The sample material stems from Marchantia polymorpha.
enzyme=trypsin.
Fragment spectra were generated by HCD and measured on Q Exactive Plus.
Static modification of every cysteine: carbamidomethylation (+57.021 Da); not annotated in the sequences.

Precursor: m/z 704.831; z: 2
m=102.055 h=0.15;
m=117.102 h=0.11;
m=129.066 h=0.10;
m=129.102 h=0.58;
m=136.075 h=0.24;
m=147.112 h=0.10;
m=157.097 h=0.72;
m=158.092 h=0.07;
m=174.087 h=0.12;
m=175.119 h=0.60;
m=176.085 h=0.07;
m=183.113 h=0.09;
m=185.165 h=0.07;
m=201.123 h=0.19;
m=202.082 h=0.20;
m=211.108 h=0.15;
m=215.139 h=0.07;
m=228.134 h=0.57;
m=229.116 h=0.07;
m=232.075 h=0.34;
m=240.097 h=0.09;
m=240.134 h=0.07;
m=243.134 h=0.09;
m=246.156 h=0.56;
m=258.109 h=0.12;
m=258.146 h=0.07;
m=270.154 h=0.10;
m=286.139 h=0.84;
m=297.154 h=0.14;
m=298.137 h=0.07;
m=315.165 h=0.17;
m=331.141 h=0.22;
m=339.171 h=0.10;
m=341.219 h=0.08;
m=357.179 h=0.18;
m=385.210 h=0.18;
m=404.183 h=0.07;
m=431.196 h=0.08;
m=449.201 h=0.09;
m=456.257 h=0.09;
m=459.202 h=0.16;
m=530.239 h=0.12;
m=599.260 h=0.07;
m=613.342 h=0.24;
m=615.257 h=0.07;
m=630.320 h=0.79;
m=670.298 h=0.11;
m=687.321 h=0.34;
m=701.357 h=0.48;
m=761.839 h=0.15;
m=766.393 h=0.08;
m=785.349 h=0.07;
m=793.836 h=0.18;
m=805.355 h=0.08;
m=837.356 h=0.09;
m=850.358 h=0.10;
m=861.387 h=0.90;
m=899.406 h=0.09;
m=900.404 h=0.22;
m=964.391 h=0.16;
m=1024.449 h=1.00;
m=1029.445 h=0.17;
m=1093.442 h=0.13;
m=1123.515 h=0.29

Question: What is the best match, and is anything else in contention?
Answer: {"GVEVYCAPTADAR": "almost certain"}

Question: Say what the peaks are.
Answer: 1024.449 = y9, 861.387 = y8, 286.139 = b3, 630.320 = y6, 157.097 = b2, 175.119 = y1, 129.102 = a2, 246.156 = y2, 701.357 = y7, 232.075 = CA internal, 1123.515 = y10, 136.075 = immonium Y, 201.123 = VE-CO internal, 385.210 = b4, 102.055 = immonium E, 211.108 = VE-H2O internal, 258.109 = ADA internal, 431.196 = y8^2+, 158.092 = y1-NH3, 229.116 = VE internal, 258.146 = a3

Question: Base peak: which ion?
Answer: The peak at m/z 1024.449 is y9: the last 9 residues (YCAPTADAR), charge 1+.

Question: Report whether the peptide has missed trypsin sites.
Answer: The peptide contains none.

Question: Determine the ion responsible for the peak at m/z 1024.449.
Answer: At m/z 1024.449 the ion is y9, which denotes the last 9 residues (YCAPTADAR), charge 1+.